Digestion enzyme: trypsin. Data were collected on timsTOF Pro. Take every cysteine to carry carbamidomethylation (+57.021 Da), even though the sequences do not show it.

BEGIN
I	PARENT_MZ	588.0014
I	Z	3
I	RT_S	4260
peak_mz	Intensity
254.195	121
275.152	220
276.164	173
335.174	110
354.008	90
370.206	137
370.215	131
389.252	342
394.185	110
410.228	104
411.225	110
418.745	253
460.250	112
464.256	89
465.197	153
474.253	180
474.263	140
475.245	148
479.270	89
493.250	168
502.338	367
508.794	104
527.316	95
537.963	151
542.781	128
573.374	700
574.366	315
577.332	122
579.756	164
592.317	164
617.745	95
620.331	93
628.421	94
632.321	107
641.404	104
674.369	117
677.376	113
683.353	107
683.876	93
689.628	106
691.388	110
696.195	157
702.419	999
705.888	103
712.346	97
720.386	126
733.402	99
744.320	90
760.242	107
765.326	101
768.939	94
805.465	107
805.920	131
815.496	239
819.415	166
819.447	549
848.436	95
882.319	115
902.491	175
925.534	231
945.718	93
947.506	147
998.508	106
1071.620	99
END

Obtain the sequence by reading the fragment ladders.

The precursor at m/z 588.0014 with charge 3+ has a neutral mass of 1760.982 Da.

y ladder, read from the C-terminal end, beginning with water plus a proton (19.018):
y2 276.164: +257.146 = a gap that could be E + K, or R + T
y3 389.252: +113.088 = L/I
y4 502.338: +113.086 = L/I
y5 573.374: +71.036 = A
y6 702.419: +129.045 = E
y7 815.496: +113.077 = L/I
y9 1071.620: +256.124 = tentatively Q + Q
The whole peptide (MH+) lies 690.37 above the last y ion, matching an unread stretch

b-ion series, N-terminus onward, starting at 1.007 (a proton):
b 493.250: +492.243 = an unread stretch
b 592.317: +99.067 = V
b 691.388: +99.071 = V
b 819.447: +128.059 = Q
b 947.506: +128.059 = Q

From these steps alone: {492.243}VVQQLEALL{257.146}. L is written for L/I.

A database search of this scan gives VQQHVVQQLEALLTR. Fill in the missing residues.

492.243: VQQH, 492.244 by calculation
257.146: TR, 257.149 by calculation
Peptide mass: 1760.990 Da (calculated).

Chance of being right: 99%
Fragment annotation: 276.164 -> y2; 389.252 -> y3; 502.338 -> y4; 573.374 -> y5; 702.419 -> y6; 815.496 -> y7; 1071.620 -> y9; 493.250 -> b4; 592.317 -> b5; 691.388 -> b6; 819.447 -> b7; 410.228 -> b7^2+; 947.506 -> b8; 474.253 -> b8^2+; 925.534 -> y8-18; 527.316 -> y9-18^2+; 577.332 -> y10-17^2+; 475.245 -> b4-18; 674.369 -> b6-17; 370.206 -> int(QQL); 394.185 -> int(QQH)